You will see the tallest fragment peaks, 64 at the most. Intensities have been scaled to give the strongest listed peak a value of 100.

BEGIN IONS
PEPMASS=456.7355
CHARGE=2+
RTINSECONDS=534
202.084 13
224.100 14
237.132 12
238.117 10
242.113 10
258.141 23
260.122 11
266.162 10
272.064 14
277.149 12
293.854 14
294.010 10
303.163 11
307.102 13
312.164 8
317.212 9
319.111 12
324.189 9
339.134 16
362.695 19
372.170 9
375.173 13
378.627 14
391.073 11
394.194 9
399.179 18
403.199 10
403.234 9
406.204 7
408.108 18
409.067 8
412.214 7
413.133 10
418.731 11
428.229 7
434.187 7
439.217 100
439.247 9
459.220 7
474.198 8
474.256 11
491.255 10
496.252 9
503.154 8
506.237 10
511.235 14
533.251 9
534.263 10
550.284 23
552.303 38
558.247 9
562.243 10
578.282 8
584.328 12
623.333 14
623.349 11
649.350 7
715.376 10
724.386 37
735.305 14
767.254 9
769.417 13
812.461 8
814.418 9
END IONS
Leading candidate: TSTALYEK [95%]
Elemental formula: C40H65N9O15
Precursor error: -3.9 ppm
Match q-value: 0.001
Precursor neutral mass: 911.456 Da
Annotation: 439.217 y3, 552.303 y4, 623.333 y5, 724.386 y6, 362.695 y6²⁺, 474.256 b5, 258.141 y2-H2O, 303.163 y5-H2O²⁺, 242.113 int. STA-H2O, 260.122 int. STA

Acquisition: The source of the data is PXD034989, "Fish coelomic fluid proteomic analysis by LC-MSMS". Protein digestion was performed with trypsin. Acquired on timsTOF Pro.